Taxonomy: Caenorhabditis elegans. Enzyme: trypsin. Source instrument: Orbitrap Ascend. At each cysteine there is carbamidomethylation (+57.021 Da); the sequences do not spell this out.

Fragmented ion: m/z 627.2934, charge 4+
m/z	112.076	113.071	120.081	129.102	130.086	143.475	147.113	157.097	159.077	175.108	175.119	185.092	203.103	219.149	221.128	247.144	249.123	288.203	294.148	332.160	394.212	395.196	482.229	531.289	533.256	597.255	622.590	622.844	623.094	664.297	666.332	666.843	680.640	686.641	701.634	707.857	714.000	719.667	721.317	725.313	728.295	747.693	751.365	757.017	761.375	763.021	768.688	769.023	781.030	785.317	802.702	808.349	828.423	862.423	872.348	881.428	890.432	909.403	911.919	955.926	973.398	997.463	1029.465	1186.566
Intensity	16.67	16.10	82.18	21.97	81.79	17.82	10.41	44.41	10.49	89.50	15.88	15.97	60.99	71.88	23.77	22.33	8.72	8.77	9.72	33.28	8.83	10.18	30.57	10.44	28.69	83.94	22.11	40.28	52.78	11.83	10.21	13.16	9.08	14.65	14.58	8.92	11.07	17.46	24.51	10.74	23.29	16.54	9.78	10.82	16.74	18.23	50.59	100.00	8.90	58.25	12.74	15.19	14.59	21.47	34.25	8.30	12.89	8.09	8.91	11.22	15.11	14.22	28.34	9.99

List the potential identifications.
{"TTFVFLDHLKDTDTSGMDSTM[Oxidation]K": 0.99}

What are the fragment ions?
m/z 120.081: F immonium
m/z 129.102: y1-H2O
m/z 130.086: y1-NH3
m/z 147.113: y1
m/z 175.108: a2
m/z 185.092: b2-H2O
m/z 203.103: b2
m/z 219.149: internal FV-CO
m/z 221.128: internal TF-CO
m/z 247.144: internal FV
m/z 249.123: internal TF
m/z 294.148: y2
m/z 332.160: b3-H2O
m/z 394.212: internal FVF
m/z 395.196: y3
m/z 482.229: y4
m/z 533.256: y5-CH4SO
m/z 597.255: y5
m/z 664.297: y6-CH4SO
m/z 686.641: y18³⁺
m/z 719.667: y19³⁺
m/z 721.317: y7-CH4SO
m/z 728.295: y6
m/z 768.688: y20³⁺
m/z 769.023: y20³⁺+i
m/z 785.317: y7
m/z 808.349: y8-CH4SO
m/z 872.348: y8
m/z 881.428: b16-NH3²⁺
m/z 909.403: y9-CH4SO
m/z 955.926: y17²⁺
m/z 973.398: y9
m/z 997.463: y18-CH4SO²⁺
m/z 1029.465: y18²⁺

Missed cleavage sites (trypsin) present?
1: after K10.

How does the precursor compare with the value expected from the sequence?
The mass error is +1.7 ppm, as the calculated m/z is 627.2924.

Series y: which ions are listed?
y1, y2, y3, y4, y5, y6, y7, y8, y9, y17, y18, y19 and y20.

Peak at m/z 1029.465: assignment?
The ion at m/z 1029.465 is y18²⁺, corresponding to the last 18 residues (FLDHLKDTDTSGMDSTMK), charge 2+.